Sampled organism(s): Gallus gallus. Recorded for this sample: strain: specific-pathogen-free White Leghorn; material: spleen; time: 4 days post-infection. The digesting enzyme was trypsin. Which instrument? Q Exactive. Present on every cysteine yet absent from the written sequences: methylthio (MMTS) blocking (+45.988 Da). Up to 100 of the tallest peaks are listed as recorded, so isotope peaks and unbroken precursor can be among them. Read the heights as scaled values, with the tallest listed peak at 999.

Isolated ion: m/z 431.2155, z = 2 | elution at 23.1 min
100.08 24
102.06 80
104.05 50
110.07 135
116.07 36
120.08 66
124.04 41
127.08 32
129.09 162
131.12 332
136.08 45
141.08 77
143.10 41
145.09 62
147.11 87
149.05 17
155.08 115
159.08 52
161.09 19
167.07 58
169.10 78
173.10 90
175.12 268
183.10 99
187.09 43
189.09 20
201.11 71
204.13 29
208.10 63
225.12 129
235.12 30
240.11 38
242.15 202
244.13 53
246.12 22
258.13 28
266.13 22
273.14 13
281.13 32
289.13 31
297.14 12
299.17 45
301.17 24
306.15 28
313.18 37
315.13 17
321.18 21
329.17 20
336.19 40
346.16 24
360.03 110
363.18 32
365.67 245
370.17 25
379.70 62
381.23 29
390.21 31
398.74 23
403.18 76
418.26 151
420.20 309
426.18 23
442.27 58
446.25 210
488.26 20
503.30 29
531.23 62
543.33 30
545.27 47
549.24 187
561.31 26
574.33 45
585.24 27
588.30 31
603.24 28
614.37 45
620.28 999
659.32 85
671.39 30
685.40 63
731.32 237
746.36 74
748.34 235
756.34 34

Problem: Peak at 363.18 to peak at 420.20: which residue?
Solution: Observed 57.02, residue mass 57.02, matched to glycine (G).

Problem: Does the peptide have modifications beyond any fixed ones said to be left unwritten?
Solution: Nope.

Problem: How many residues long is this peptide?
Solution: Number of residues: 8.

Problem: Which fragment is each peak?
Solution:
620.28 → y6
420.20 → y4
175.12 → y1
365.67 → y7-18(2+)
731.32 → y7-17
748.34 → y7
242.15 → b2
549.24 → y5
102.06 → imm(E)
531.23 → y5-18
104.05 → imm(M)
363.18 → y3
289.13 → y2-17
346.16 → y3-17

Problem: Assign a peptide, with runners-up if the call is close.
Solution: IQAEGGMR, 0.99

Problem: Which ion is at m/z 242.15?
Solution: The ion observed at m/z 242.15 is b2. It represents the first 2 residues (IQ), charge 1+.

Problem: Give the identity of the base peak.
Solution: The peak at m/z 620.28 comes from y6, that is, the last 6 residues (AEGGMR), charge 1+.

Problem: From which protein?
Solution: Protein phosphatase 6 regulatory subunit 2 (PPP6R2, A0A8V0XL34), residues 464 to 471.